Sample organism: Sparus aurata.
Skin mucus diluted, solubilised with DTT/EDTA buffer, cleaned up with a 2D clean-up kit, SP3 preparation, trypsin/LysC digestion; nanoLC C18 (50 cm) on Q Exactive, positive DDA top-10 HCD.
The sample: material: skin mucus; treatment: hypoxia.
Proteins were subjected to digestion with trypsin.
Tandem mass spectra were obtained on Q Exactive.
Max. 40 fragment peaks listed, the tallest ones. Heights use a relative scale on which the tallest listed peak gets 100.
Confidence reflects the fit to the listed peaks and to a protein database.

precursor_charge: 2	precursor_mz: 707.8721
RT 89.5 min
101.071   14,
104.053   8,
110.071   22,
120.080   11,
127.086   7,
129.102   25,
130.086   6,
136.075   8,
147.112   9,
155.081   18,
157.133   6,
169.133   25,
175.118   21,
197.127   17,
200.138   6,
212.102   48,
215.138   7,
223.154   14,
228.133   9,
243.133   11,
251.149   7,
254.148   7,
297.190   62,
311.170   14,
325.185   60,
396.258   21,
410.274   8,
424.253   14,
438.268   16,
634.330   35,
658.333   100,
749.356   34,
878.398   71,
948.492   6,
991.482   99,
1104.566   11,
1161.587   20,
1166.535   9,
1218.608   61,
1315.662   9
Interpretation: VPGGIIEDSC[Carbamidomethyl]VLR
Confidence in the match: 99%
Mods: carbamidomethylation on C10
Mass error: +0.7 ppm
Share of listed intensity explained: 77%
Bonds covered: 9 of 12
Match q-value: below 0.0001
From protein: T-complex protein 1 subunit gamma (CCT3, A0A671URF2)
Position in protein: 203-215
Observed mass: 1413.730 Da
Peak labels:
101.071   14 ?,
104.053   8 ?,
110.071   22 ?,
120.080   11 ?,
127.086   7 internal PG-CO,
129.102   25 ?,
130.086   6 ?,
136.075   8 ?,
147.112   9 ?,
155.081   18 internal PG,
157.133   6 ?,
169.133   25 a2,
175.118   21 y1,
197.127   17 b2,
200.138   6 ?,
212.102   48 internal PGG,
215.138   7 internal IE-CO,
223.154   14 ?,
228.133   9 internal GGI,
243.133   11 internal IE,
251.149   7 ?,
254.148   7 b3,
297.190   62 ?,
311.170   14 b4,
325.185   60 internal PGGI,
396.258   21 a5,
410.274   8 ?,
424.253   14 b5,
438.268   16 internal PGGII,
634.330   35 y5,
658.333   100 y12 2+,
749.356   34 y6,
878.398   71 y7,
948.492   6 ?,
991.482   99 y8,
1104.566   11 y9,
1161.587   20 y10,
1166.535   9 ?,
1218.608   61 y11,
1315.662   9 y12